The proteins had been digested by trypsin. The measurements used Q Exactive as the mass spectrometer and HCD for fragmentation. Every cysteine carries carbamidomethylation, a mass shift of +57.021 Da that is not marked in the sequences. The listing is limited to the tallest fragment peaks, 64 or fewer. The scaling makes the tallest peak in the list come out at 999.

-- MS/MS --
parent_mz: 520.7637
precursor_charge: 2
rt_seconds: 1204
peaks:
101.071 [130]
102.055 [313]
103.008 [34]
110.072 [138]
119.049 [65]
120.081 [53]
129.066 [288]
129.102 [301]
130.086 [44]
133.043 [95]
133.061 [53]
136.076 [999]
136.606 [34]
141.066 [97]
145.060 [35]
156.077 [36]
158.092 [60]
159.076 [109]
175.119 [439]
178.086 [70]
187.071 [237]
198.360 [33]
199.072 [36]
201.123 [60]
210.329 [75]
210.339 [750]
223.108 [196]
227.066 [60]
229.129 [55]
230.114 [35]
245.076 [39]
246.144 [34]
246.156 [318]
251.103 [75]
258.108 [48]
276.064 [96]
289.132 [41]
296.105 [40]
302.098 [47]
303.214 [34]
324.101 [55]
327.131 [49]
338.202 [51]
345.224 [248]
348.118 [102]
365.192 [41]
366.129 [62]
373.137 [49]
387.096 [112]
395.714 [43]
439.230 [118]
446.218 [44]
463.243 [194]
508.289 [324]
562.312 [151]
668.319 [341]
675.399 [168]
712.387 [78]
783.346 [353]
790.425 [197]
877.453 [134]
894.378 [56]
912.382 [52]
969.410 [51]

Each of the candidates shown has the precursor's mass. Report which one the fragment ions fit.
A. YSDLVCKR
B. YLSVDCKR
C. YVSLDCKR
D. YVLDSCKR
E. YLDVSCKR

YSDLVCKR, choice A.

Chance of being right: 0.99
Labelled peaks: imm Y at 136.076, y1 at 175.119, y6 at 790.425, a2 at 223.108, y3 at 463.243, y5 at 675.399, y4 at 562.312, y7 at 877.453, y7++ at 439.230, b3-H2O at 348.118, imm C(cam) at 133.043, b2 at 251.103, b3 at 366.129, y1-NH3 at 158.092, y5++ at 338.202, y3-NH3 at 446.218, y6++ at 395.714, y2 at 303.214
Likely co-fragmented peptide: AGEDCYVAR (2+), giving b2 at 129.066, y2 at 246.156, b3 at 258.108, y3 at 345.224, b4 at 373.137, y4 at 508.289, y5 at 668.319, y6 at 783.346, y7 at 912.382, y8 at 969.410